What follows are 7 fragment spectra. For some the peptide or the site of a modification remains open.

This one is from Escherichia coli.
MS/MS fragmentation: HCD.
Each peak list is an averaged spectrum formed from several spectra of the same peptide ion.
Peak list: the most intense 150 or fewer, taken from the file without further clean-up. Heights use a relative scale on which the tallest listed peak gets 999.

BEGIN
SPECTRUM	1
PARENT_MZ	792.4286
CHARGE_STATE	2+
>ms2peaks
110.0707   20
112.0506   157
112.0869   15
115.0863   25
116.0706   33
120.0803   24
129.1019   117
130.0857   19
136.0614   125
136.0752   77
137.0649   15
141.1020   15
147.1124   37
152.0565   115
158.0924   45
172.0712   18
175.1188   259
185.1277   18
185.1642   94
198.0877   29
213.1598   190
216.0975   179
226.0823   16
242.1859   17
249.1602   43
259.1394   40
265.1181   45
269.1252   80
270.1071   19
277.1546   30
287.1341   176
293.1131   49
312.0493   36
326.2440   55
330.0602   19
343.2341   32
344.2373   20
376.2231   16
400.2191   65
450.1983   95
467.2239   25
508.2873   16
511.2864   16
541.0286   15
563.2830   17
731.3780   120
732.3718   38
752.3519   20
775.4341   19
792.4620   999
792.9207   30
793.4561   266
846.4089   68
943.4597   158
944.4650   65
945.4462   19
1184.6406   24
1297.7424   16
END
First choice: NTALLKPN(+0.98)NSNQLR, moderate; else NTALLKPNNSN(+0.98)QLR, very low; else NTALLKPNN(+0.98)SNQLR, very low
Taxon: Escherichia coli
Peak labels, taking the likeliest candidate:
- imm R-NH3, 112.09
- y_1-NH3, 158.09
- y_1, 175.12
- internal-AL, 185.13
- b_2-H2O, 198.09
- b_2, 216.10
- internal-LK, 242.19
- a_3, 259.14
- b_3-H2O, 269.13
- b_3-NH3, 270.11
- b_3, 287.13
- b_4, 400.22
- y_6, 731.38
- y_6+i, 732.37
- y_7, 846.41
- y_8, 943.46
- y_8+i, 944.47
- y_10, 1184.64

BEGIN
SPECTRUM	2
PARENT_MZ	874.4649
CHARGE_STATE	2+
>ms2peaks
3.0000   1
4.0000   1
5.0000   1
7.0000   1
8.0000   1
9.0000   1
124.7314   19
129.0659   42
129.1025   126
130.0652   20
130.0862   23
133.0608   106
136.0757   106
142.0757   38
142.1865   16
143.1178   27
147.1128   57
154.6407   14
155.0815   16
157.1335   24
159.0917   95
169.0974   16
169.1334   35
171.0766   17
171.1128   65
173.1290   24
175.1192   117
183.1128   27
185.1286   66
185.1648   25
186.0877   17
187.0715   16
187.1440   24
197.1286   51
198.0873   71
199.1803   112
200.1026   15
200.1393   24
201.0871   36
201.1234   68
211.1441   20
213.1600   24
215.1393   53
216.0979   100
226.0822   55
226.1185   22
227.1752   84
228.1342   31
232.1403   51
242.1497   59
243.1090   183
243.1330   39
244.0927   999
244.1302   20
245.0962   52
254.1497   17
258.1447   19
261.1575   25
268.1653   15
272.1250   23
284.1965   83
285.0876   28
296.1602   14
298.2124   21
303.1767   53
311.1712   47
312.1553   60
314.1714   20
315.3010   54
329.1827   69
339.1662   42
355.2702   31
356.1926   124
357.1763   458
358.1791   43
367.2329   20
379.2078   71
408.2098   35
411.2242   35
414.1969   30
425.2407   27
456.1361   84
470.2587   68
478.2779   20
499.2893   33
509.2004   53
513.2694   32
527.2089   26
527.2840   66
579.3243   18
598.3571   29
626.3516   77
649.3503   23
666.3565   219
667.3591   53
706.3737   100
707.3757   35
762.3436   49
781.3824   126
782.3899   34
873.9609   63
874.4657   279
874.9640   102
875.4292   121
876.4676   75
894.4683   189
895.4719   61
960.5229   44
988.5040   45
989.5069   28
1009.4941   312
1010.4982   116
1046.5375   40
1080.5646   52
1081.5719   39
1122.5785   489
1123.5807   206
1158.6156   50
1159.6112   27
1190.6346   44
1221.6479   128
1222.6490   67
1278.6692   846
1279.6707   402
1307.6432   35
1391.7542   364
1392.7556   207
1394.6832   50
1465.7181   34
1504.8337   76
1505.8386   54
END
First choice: N(+0.98)QIIGVLDIDSTVFGR, very high
Molecular formula: C77H126N20O26
Taxon: Escherichia coli
Peak labels:
- internal-IG-CO, 143.12
- internal-IG, 171.11
- internal-TV-CO, 173.13
- y_1, 175.12
- internal-TV-H2O, 183.11
- internal-VL-CO, 185.16
- internal-II-CO, 199.18
- internal-TV, 201.12
- internal-VL, 213.16
- a_2, 216.10
- b_2-H2O, 226.08
- internal-II, 227.18
- y_2, 232.14
- internal-QI, 242.15
- b_2, 244.09
- b_2+i, 245.10
- internal-IIG, 284.20
- a_3, 329.18
- b_3-H2O, 339.17
- b_3, 357.18
- b_3+i, 358.18
- y_3, 379.21
- b_4, 470.26
- y_4, 478.28
- a_5, 499.29
- b_5, 527.28
- y_5, 579.32
- a_6, 598.36
- b_6, 626.35
- y_6, 666.36
- y_6+i, 667.36
- y_7, 781.38
- y_7+i, 782.39
- prec^2, 874.47
- prec^2+i, 874.96
- y_8, 894.47
- y_8+i, 895.47
- y_9, 1009.49
- y_9+i, 1010.50
- y_10, 1122.58
- y_10+i, 1123.58
- y_11, 1221.65
- y_11+i, 1222.65
- y_12, 1278.67
- y_12+i, 1279.67
- y_13, 1391.75
- y_13+i, 1392.76
- y_14, 1504.83
- y_14+i, 1505.84

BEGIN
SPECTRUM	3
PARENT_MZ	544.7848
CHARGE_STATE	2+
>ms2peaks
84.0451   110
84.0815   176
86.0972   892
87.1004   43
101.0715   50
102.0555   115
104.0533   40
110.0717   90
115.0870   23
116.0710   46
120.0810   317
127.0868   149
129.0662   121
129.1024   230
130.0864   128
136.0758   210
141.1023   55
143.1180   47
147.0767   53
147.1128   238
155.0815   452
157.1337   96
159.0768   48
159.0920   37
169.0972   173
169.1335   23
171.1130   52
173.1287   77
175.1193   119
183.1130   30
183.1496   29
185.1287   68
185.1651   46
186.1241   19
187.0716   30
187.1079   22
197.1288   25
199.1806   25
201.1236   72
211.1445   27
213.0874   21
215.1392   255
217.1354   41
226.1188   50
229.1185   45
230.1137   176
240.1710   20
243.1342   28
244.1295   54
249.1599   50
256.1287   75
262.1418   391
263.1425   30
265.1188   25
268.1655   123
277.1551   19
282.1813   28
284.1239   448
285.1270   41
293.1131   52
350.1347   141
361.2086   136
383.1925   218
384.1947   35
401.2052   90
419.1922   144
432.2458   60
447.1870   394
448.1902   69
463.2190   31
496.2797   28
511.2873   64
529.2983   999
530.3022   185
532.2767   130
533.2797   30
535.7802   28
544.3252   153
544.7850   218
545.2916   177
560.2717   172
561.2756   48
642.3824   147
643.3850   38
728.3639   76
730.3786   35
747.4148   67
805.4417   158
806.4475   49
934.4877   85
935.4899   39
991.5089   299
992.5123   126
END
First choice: PGEYIPAVDK, very high
Molecular formula: C50H77N11O16
Taxon: Escherichia coli
Peak labels:
- imm E-H2O, 84.05
- imm K-NH3, 84.08
- imm L/I, 86.10
- imm L/I+i, 87.10
- imm E, 102.06
- a_2, 127.09
- y_1-H2O, 129.10
- y_1-NH3, 130.09
- imm Y, 136.08
- internal-PA-CO, 141.10
- internal-AV-CO, 143.12
- y_1, 147.11
- b_2, 155.08
- internal-GE-CO, 159.08
- internal-PA, 169.10
- internal-AV, 171.11
- internal-IP-CO, 183.15
- internal-GE, 187.07
- internal-IP, 211.14
- y_2-H2O, 244.13
- internal-YI-CO, 249.16
- a_3, 256.13
- y_2, 262.14
- y_2+i, 263.14
- internal-EY-CO, 265.12
- internal-PAV, 268.17
- internal-YI, 277.16
- internal-IPA, 282.18
- b_3, 284.12
- b_3+i, 285.13
- internal-EY, 293.11
- internal-GEY, 350.13
- y_3, 361.21
- internal-PAVD, 383.19
- internal-PAVD+i, 384.19
- a_4, 419.19
- y_4, 432.25
- b_4, 447.19
- b_4+i, 448.19
- internal-GEYI, 463.22
- y_5-H2O, 511.29
- y_5, 529.30
- y_5+i, 530.30
- a_5, 532.28
- a_5+i, 533.28
- prec-H2O^2, 535.78
- prec^2, 544.79
- prec^2+i, 545.29
- b_5, 560.27
- b_5+i, 561.28
- y_6, 642.38
- y_6+i, 643.39
- b_7, 728.36
- y_7, 805.44
- y_7+i, 806.45
- y_8, 934.49
- y_8+i, 935.49
- y_9, 991.51
- y_9+i, 992.51

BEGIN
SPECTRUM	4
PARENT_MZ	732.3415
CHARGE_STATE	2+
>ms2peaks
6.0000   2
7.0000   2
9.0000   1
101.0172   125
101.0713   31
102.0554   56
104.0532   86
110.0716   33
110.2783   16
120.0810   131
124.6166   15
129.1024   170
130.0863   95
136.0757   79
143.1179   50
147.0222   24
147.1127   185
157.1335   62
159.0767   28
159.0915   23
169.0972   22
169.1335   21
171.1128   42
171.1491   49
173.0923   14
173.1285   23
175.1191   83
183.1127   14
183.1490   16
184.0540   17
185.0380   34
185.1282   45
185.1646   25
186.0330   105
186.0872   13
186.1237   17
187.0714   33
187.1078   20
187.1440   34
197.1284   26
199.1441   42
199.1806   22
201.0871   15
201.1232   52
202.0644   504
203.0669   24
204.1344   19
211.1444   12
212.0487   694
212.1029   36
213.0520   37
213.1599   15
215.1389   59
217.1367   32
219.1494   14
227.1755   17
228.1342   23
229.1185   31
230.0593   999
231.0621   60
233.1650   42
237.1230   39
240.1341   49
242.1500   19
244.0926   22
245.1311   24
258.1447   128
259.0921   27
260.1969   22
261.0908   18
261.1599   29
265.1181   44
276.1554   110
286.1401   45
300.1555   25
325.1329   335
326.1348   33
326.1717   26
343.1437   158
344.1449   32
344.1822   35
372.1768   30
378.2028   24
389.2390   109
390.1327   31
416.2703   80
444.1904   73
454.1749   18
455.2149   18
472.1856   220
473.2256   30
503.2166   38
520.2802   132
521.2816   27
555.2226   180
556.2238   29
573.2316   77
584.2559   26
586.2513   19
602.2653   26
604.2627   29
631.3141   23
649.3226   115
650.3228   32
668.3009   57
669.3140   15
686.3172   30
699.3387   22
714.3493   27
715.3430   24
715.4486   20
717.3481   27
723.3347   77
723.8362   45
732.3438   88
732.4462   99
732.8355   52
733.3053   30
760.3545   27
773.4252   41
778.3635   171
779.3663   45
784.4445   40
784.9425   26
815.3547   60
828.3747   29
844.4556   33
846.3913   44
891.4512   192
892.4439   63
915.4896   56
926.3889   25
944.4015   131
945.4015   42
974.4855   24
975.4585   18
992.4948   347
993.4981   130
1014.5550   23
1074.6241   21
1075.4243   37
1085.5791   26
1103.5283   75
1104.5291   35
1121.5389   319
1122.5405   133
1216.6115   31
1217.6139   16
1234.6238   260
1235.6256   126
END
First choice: MQTPN(+0.98)EIEIMEK, low; else MQTPN(+0.98)IEEIMEK, very low
Peak labels, taking the likeliest candidate:
- imm Q, 101.07
- imm E, 102.06
- imm M, 104.05
- y_1-H2O, 129.10
- y_1-NH3, 130.09
- y_1, 147.11
- y_2-H2O, 258.14
- y_2, 276.16
- b_3-H2O, 343.14
- b_3-H2O+i, 344.14
- internal-EIE, 372.18
- internal-PN(+0.98)EI, 455.21
- internal-EIME, 503.22
- y_4, 520.28
- y_4+i, 521.28
- b_5-H2O, 555.22
- b_5-H2O+i, 556.22
- b_5, 573.23
- internal-PN(+0.98)EIE, 584.26
- y_5-H2O, 631.31
- y_5, 649.32
- y_5+i, 650.32
- prec-H2O^2, 723.33
- prec-H2O^2+i, 723.84
- prec^2, 732.34
- prec^2+i, 732.84
- b_7, 815.35
- y_7, 891.45
- y_7+i, 892.44
- b_8-H2O, 926.39
- b_8, 944.40
- b_8+i, 945.40
- y_9, 1103.53
- y_9+i, 1104.53

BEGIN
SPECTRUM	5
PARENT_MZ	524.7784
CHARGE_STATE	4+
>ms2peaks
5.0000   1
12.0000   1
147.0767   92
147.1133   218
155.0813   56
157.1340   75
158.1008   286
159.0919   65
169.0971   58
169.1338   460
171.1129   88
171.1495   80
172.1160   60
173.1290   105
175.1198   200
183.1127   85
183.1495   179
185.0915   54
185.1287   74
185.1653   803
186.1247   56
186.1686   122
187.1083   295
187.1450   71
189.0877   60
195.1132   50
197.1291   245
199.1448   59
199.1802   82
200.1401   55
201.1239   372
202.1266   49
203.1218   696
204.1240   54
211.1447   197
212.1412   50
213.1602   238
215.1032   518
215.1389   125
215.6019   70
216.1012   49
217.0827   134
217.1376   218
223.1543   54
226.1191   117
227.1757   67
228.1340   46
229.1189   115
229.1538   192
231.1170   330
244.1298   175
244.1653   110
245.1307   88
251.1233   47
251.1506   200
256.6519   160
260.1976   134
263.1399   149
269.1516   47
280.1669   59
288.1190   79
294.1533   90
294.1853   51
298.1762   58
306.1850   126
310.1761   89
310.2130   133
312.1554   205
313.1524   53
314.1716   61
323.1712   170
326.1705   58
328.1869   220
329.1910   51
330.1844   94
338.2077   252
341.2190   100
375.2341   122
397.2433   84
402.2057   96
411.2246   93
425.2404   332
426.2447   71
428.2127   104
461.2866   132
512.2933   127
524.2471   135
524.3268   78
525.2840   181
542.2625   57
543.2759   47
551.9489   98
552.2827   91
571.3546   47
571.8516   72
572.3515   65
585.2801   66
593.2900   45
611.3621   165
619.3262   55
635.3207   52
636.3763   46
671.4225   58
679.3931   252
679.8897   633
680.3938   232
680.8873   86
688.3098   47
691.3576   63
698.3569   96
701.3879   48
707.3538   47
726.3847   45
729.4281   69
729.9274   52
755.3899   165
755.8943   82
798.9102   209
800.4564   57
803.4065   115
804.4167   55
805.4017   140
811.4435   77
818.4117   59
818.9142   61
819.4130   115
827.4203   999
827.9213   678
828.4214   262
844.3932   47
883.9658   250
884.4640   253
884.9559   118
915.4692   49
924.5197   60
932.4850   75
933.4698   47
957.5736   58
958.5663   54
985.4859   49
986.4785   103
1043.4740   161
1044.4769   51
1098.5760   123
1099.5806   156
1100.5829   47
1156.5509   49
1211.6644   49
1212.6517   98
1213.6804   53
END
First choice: MVVLGSGAQRELEDVHLSR, very high
Molecular formula: C88H150N28O29S
Peak labels:
- y_1, 175.12
- a_2, 203.12
- a_2+i, 204.12
- internal-SGA, 216.10
- b_2, 231.12
- y_4^2, 256.65
- y_5^2, 306.19
- b_3, 330.18
- y_3, 375.23
- y_7^2, 428.21
- y_4, 512.29
- y_15^3, 551.95
- y_15^3+i, 552.28
- y_5, 611.36
- y_11^2, 691.36
- y_6, 726.38
- y_13^2, 755.39
- y_13^2+i, 755.89
- y_14^2, 798.91
- y_15-H2O^2, 818.41
- y_15-H2O^2+i, 818.91
- y_15-H2O^2+2i, 819.41
- y_15^2, 827.42
- y_15^2+i, 827.92
- y_15^2+2i, 828.42
- y_16^2, 883.97
- y_16^2+i, 884.46
- y_16^2+2i, 884.96

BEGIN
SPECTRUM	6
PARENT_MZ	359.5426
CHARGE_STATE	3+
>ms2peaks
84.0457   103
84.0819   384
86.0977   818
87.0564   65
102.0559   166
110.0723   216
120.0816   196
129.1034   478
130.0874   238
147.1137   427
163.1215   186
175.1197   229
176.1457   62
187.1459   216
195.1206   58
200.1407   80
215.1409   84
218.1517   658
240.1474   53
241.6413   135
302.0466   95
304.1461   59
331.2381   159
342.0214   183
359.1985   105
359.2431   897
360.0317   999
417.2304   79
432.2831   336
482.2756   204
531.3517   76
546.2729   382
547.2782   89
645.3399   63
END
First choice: M(+15.99)RIEVTIAK, very high
Molecular formula: C46H85N13O14S
Taxon: Escherichia coli
Peak labels:
- imm E-H2O, 84.05
- imm K-NH3, 84.08
- imm L/I, 86.10
- imm E, 102.06
- y_1-H2O, 129.10
- y_1-NH3, 130.09
- y_1, 147.11
- internal-TI-CO, 187.15
- y_2-H2O, 200.14
- internal-TI, 215.14
- y_2, 218.15
- b_2-CH4SO, 240.15
- b_2, 304.15
- y_3, 331.24
- b_3, 417.23
- y_4, 432.28
- b_4-CH4SO, 482.28
- y_5, 531.35
- b_4, 546.27
- b_4+i, 547.28
- b_5, 645.34

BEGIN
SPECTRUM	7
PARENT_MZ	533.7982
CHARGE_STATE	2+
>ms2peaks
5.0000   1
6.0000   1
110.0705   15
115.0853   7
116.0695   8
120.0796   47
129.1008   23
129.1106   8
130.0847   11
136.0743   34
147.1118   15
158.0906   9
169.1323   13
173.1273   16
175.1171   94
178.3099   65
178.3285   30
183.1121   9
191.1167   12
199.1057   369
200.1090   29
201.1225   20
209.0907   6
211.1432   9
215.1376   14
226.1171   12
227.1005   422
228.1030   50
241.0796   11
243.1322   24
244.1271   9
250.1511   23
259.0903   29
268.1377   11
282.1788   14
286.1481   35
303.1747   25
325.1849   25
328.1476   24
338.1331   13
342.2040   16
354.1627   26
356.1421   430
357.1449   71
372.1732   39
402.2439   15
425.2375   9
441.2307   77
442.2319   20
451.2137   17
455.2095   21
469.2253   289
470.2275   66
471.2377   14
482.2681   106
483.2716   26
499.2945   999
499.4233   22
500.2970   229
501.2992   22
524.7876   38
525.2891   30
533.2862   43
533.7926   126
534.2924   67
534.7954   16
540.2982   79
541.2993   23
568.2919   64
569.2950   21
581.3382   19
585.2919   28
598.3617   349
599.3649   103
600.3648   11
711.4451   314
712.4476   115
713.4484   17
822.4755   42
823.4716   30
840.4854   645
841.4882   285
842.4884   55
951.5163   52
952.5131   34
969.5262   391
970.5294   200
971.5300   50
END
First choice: PEELVPVQR, very high
Molecular formula: C47H79N13O15
Taxon: Escherichia coli
Peak labels:
- imm R, 129.11
- y_1-NH3, 158.09
- y_1, 175.12
- a_2, 199.11
- a_2+i, 200.11
- b_2-H2O, 209.09
- internal-EL-CO, 215.14
- b_2, 227.10
- b_2+i, 228.10
- internal-EE-H2O, 241.08
- internal-EL, 243.13
- y_4^2, 250.15
- internal-EE, 259.09
- y_2-NH3, 286.15
- y_2, 303.17
- internal-PVQ, 325.18
- a_3, 328.15
- b_3-H2O, 338.13
- internal-ELV, 342.20
- internal-EEL-H2O, 354.16
- b_3, 356.14
- b_3+i, 357.14
- internal-EEL, 372.17
- y_3, 402.24
- a_4, 441.23
- a_4+i, 442.23
- b_4-H2O, 451.21
- b_4, 469.23
- b_4+i, 470.23
- internal-EELV, 471.24
- y_4-NH3, 482.27
- y_4-NH3+i, 483.27
- y_4, 499.29
- y_4+i, 500.30
- y_4+2i, 501.30
- prec-H2O^2, 524.79
- prec-H2O^2+i, 525.29
- prec^2, 533.79
- prec^2+i, 534.29
- prec^2+2i, 534.80
- a_5, 540.30
- a_5+i, 541.30
- b_5, 568.29
- b_5+i, 569.30
- y_5-NH3, 581.34
- y_5, 598.36
- y_5+i, 599.36
- y_5+2i, 600.36
- y_6, 711.45
- y_6+i, 712.45
- y_6+2i, 713.45
- y_7-H2O, 822.48
- y_7-H2O+i, 823.47
- y_7, 840.49
- y_7+i, 841.49
- y_7+2i, 842.49
- y_8-H2O, 951.52
- y_8-H2O+i, 952.51
- y_8, 969.53
- y_8+i, 970.53
- y_8+2i, 971.53